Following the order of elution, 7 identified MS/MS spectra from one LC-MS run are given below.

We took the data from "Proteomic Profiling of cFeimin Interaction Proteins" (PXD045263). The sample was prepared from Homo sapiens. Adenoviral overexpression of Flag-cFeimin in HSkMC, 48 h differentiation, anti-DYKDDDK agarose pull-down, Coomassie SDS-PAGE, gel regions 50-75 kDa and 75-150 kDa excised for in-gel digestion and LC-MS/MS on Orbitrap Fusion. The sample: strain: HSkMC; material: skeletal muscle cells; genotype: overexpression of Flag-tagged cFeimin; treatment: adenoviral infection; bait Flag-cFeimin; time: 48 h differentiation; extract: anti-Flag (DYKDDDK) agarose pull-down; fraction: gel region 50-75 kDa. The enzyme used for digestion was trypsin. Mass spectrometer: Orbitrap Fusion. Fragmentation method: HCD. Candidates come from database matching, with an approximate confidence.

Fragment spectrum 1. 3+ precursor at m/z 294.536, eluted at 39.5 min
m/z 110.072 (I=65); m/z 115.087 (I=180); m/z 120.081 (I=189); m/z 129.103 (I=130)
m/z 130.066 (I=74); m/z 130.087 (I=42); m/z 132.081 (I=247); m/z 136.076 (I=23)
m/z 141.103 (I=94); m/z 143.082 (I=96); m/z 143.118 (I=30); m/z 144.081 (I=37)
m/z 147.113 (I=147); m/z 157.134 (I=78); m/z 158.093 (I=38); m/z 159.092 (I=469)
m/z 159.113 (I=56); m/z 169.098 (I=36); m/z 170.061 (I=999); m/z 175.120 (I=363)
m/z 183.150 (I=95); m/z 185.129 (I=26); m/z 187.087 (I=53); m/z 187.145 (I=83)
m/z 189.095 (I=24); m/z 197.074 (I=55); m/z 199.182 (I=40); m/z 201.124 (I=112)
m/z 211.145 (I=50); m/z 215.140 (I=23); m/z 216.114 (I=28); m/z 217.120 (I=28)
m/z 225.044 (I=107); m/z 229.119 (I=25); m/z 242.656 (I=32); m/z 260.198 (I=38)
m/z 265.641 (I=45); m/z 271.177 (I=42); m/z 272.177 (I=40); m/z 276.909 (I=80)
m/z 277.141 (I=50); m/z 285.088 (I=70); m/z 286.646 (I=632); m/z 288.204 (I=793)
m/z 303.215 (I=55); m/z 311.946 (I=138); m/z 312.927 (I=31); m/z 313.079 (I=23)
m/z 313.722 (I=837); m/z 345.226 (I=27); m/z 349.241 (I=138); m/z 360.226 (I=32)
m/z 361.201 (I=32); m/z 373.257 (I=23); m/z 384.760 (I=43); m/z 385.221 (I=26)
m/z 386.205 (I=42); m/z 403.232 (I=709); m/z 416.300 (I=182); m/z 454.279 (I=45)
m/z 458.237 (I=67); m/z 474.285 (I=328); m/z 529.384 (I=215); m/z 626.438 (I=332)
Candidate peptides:
1) LAAPLLKR | 99%
Calculated mass: 880.5858 Da | Protein match: Delta-1-pyrroline-5-carboxylate synthase (ALDH18A1, P54886)
Fragment annotation: 157.134 is a2, 158.093 is y1-NH3, 175.120 is y1, 185.129 is b2, 303.215 is y2, 313.722 is y5++, 349.241 is y6++, 384.760 is y7++, 416.300 is y3, 529.384 is y4, 626.438 is y5

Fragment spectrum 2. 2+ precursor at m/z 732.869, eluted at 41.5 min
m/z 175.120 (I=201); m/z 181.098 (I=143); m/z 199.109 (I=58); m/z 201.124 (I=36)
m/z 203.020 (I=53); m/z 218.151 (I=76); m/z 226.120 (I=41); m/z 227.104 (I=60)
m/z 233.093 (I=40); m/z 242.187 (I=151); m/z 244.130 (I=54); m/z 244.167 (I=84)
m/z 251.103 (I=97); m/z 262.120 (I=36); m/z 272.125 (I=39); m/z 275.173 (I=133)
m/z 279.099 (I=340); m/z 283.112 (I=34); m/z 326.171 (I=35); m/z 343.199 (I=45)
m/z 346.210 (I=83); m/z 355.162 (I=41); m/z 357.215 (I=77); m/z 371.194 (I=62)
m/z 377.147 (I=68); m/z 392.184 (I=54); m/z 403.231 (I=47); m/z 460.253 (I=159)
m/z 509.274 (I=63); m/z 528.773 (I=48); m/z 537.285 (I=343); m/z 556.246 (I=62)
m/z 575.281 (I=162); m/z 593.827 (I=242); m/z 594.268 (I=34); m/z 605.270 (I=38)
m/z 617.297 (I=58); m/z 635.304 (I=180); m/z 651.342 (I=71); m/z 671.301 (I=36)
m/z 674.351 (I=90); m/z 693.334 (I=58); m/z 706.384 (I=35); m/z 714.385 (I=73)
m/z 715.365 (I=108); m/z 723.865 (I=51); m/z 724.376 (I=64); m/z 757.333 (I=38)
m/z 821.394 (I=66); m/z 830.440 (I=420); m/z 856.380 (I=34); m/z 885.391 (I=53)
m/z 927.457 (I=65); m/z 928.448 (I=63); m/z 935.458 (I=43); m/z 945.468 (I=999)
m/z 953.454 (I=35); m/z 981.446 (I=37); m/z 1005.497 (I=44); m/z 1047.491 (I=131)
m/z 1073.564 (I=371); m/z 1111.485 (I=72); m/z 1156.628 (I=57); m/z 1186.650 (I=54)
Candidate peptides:
1) YDIKDVGVDNAGAK | 99%
Calculated mass: 1463.7256 Da | Protein match: Maltose/maltodextrin-binding periplasmic protein (malE, P0AEX9)
Fragment annotation: 201.124 is y2-NH3, 218.151 is y2, 242.187 is internal IK, 244.130 is internal KD, 251.103 is a2, 272.125 is internal DVG, 275.173 is y3, 279.099 is b2, 343.199 is internal KDV, 346.210 is y4, 357.215 is internal DIK, 371.194 is internal DVGV, 392.184 is b3, 460.253 is y5, 528.773 is y11-NH3++, 537.285 is y11++, 575.281 is y6, 593.827 is y12++, 617.297 is b5-H2O, 635.304 is b5, 651.342 is y13++, 674.351 is y7, 723.865 is precursor-H2O++, 830.440 is y9, 927.457 is y10-H2O, 928.448 is y10-NH3, 945.468 is y10, 1005.497 is b9, 1073.564 is y11, 1186.650 is y12

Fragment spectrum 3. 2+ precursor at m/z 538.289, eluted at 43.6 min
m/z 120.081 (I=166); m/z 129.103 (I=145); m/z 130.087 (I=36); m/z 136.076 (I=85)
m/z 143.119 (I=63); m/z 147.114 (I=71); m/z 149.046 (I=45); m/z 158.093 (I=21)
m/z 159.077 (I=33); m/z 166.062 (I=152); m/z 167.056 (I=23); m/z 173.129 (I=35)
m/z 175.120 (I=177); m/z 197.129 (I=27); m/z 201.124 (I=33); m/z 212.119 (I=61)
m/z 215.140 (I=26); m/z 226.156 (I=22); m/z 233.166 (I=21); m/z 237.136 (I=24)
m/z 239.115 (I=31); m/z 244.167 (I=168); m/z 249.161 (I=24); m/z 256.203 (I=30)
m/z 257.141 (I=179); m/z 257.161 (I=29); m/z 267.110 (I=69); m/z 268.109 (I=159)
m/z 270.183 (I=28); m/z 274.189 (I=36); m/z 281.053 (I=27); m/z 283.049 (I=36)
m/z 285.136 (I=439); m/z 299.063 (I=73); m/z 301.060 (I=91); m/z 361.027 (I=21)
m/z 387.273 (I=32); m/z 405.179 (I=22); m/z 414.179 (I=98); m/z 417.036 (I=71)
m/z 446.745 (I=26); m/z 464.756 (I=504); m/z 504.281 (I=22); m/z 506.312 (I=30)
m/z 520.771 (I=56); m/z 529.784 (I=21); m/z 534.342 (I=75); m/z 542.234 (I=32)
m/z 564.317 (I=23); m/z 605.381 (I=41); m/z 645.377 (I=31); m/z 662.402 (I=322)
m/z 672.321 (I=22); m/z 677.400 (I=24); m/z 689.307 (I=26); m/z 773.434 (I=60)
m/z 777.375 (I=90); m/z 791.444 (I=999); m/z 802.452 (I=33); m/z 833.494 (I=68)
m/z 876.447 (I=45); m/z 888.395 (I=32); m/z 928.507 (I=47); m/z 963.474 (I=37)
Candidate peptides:
1) FHEQFIVR | 99%
Calculated mass: 1074.5611 Da | Protein match: Fragile X messenger ribonucleoprotein 1 (FMR1, Q06787)
Fragment annotation: 120.081 is imm. F, 158.093 is y1-NH3, 175.120 is y1, 239.115 is internal HE-CO, 257.141 is a2, 257.161 is y2-NH3, 267.110 is internal HE, 274.189 is y2, 285.136 is b2, 387.273 is y3, 405.179 is internal EQF, 414.179 is b3, 464.756 is y7++, 534.342 is y4, 542.234 is b4, 645.377 is y5-NH3, 662.402 is y5, 689.307 is b5, 773.434 is y6-H2O, 791.444 is y6, 928.507 is y7
Likely co-fragmented peptide: GVIVHVIDPK, 2+, precursor 538.83. Ions: 147.114 is y1, 244.167 is y2, 270.183 is b3, 506.312 is b5, 605.381 is b6, 833.494 is b8

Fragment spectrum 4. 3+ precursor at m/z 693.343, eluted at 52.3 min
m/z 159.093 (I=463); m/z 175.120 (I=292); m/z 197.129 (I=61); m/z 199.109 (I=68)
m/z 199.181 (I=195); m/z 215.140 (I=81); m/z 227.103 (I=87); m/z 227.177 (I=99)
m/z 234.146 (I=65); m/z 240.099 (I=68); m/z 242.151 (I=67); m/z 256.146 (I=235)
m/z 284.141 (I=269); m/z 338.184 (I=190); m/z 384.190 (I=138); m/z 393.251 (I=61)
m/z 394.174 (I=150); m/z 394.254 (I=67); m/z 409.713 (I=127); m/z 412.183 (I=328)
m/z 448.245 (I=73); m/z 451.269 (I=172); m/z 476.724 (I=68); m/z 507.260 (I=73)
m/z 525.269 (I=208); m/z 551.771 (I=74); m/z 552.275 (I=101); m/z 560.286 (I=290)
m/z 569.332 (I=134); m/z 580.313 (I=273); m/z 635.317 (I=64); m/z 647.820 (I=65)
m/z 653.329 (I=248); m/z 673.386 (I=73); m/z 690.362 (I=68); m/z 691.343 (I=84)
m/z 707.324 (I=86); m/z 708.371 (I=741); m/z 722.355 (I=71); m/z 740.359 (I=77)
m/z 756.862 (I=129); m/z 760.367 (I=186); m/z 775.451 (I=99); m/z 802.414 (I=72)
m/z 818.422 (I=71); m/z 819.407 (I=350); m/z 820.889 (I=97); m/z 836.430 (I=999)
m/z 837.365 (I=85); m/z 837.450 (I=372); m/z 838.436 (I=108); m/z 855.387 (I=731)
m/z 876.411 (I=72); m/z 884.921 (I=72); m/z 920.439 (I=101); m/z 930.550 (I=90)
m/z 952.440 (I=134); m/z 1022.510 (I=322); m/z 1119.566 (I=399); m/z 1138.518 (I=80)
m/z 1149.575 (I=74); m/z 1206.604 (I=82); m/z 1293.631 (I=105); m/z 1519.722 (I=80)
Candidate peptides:
1) LIANM(+15.99)PESGPSYEFHLTR | 90%
Calculated mass: 2076.9939 Da | Protein match: ERO1-like protein alpha (ERO1A, Q96HE7)
Fragment annotation: 175.120 is y1, 199.181 is a2, 227.177 is b2, 673.386 is y5, 760.367 is y13++, 855.387 is b8-NH3, 1149.575 is y9, 1206.604 is y10, 1293.631 is y11, 1519.722 is y13

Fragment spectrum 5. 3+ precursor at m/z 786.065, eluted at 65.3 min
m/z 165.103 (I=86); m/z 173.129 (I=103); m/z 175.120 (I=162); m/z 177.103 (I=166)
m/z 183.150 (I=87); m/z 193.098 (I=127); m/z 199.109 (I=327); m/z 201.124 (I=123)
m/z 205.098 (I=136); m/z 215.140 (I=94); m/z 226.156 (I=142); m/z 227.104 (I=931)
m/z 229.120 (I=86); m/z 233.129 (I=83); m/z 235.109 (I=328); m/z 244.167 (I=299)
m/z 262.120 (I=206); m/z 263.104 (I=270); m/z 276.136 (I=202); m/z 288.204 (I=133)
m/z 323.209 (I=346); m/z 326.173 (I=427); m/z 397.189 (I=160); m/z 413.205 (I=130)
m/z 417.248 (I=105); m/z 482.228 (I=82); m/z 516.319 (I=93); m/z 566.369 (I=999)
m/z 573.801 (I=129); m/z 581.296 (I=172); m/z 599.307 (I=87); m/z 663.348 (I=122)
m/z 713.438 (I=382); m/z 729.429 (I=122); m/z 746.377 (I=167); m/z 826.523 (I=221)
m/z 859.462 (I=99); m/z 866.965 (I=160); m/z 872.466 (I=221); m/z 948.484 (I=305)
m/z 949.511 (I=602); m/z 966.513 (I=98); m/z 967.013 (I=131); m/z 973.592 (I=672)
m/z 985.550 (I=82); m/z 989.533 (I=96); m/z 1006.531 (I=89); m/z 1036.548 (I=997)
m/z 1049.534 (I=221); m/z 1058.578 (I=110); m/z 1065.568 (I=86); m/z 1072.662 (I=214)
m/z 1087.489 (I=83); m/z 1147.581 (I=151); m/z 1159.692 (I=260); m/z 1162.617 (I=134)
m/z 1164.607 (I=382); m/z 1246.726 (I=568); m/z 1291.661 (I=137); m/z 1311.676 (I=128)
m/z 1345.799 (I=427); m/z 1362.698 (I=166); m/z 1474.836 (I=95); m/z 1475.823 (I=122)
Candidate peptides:
1) FGGYAQSGLLAEITPDKAFQDK | 90%
Calculated mass: 2355.1747 Da | Protein match: Maltose/maltodextrin-binding periplasmic protein (malE, P0AEX9)
Fragment annotation: 177.103 is a2, 205.098 is b2, 262.120 is b3, 866.965 is y16++, 948.484 is y8, 966.513 is y18++, 967.013 is y18++ M+1, 1049.534 is y9, 1162.617 is y10, 1291.661 is y11, 1362.698 is y12

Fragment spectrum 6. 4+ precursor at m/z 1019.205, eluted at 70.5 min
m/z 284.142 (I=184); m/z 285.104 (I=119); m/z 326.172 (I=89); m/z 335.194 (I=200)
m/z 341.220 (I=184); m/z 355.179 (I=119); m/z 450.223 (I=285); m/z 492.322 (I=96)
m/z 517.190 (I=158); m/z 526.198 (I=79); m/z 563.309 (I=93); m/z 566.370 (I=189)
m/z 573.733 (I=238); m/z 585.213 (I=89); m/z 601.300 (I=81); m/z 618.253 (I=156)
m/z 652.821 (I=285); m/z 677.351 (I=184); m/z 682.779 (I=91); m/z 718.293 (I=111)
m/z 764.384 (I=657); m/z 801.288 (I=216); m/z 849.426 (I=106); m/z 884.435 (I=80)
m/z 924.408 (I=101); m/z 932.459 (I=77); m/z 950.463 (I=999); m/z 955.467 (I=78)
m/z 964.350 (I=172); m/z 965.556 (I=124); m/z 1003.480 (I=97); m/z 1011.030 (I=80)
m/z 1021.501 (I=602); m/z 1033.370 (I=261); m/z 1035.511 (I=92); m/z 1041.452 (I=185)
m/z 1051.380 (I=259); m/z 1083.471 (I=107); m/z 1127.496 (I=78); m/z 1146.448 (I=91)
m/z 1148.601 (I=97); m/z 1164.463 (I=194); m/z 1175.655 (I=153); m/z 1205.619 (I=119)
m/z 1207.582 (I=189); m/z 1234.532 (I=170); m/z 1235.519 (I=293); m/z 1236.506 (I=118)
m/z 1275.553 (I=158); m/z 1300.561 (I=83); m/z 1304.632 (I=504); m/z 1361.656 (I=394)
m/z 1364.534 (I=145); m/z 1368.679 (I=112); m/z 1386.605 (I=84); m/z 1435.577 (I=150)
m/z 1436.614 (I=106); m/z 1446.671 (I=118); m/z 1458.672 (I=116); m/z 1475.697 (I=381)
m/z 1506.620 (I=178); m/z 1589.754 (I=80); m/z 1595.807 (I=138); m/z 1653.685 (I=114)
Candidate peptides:
1) HM(+15.99)NADTDYSIAEAAFNKGETAMTINGPWAWSNIDTSK | 90%
Calculated mass: 4072.8207 Da | Protein match: Maltose/maltodextrin-binding periplasmic protein (malE, P0AEX9)
Fragment annotation: 284.142 is internal PW, 285.104 is b2, 335.194 is y3, 355.179 is internal PWA, 450.223 is y4, 517.190 is b9-H2O++, 526.198 is b9++, 563.309 is y5, 573.733 is b10-H2O++, 585.213 is b5, 618.253 is b11++, 652.821 is y11++, 677.351 is y6, 682.779 is b12++, 718.293 is b13++, 764.384 is y7, 801.288 is b7, 932.459 is y8-H2O, 950.463 is y8, 964.350 is b8, 1003.480 is y9-H2O, 1021.501 is y9, 1033.370 is b9-H2O, 1041.452 is b19++, 1051.380 is b9, 1083.471 is b20-NH3++, 1127.496 is b21++, 1146.448 is b10-H2O, 1164.463 is b10, 1207.582 is y10, 1234.532 is b23-H2O++, 1235.519 is b11, 1304.632 is y11, 1361.656 is y12, 1435.577 is b13, 1458.672 is y13-NH3, 1475.697 is y13, 1506.620 is b14, 1653.685 is b15

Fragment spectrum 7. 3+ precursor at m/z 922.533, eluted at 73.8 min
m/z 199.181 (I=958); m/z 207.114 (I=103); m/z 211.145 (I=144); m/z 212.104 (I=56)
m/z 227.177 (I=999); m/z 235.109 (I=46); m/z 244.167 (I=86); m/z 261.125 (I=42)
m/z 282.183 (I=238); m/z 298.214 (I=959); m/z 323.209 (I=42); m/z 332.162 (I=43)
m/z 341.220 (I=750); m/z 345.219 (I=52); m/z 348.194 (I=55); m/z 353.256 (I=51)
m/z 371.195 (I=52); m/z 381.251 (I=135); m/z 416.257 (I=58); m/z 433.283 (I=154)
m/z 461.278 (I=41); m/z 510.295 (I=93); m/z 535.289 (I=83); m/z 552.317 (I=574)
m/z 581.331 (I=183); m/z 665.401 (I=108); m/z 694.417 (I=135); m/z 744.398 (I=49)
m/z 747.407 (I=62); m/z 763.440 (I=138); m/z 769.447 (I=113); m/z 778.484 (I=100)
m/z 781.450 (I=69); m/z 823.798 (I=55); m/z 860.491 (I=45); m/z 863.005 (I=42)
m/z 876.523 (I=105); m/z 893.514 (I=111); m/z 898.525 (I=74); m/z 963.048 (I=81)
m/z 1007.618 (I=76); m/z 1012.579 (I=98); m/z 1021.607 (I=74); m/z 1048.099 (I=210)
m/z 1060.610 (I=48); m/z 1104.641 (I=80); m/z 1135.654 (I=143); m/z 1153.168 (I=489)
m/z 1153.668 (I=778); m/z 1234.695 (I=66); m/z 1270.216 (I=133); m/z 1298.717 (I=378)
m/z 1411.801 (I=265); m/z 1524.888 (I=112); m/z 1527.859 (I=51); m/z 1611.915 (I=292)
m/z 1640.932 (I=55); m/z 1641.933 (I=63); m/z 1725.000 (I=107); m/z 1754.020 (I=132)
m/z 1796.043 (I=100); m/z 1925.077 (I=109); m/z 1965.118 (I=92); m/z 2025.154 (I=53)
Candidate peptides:
1) LIAYPIAVEALSLIYNKDLLPNPPK | 99%
Calculated mass: 2764.5779 Da | Protein match: Maltose/maltodextrin-binding periplasmic protein (malE, P0AEX9)
Fragment annotation: 199.181 is a2, 207.114 is internal AY-CO, 211.145 is internal PI, 212.104 is internal PN, 227.177 is b2, 235.109 is internal AY, 244.167 is y2, 261.125 is internal YP, 282.183 is internal PIA, 298.214 is b3, 323.209 is y3-H2O, 332.162 is internal AYP, 341.220 is y3, 348.194 is internal IAY, 371.195 is internal AVEA, 381.251 is internal PIAV, 433.283 is a4, 461.278 is b4, 510.295 is internal PIAVE, 535.289 is y5-NH3, 552.317 is y5, 581.331 is internal PIAVEA, 665.401 is y6, 778.484 is y7, 863.005 is y15++, 893.514 is y8, 898.525 is y16++, 963.048 is y17++, 1012.579 is y18++, 1021.607 is y9, 1048.099 is y19++, 1104.641 is y20++, 1135.654 is y10, 1153.168 is y21++, 1153.668 is y21++ M+1, 1234.695 is y22++, 1270.216 is y23++, 1298.717 is y11, 1411.801 is y12, 1524.888 is y13, 1611.915 is y14, 1725.000 is y15, 1796.043 is y16, 1925.077 is y17